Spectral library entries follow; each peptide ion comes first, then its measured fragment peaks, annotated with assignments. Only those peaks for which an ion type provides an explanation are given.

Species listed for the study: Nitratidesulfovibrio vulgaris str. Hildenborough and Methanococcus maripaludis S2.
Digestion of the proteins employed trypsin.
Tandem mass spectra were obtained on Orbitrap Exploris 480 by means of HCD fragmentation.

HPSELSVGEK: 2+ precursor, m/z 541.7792
102.055:5 immonium E|110.071:100 immonium H|129.102:34 y1-H2O|130.086:11 y1-NH3|147.113:20 y1|157.098:5 internal VG|235.119:53 b2|258.145:7 y2-H2O|333.178:16 y3|427.219:5 internal PSEL
432.245:9 y4|473.249:43 y9(2+)|519.278:12 y5|532.773:97 p-H2O(2+)|632.364:9 y6|651.314:4 b6|732.375:5 b7-H2O|761.404:12 y7|789.392:6 b8-H2O|807.403:6 b8
830.428:12 y8-H2O|848.438:41 y8|918.428:8 b9-H2O|927.484:5 y9-H2O|945.491:75 y9
P(correct): 0.99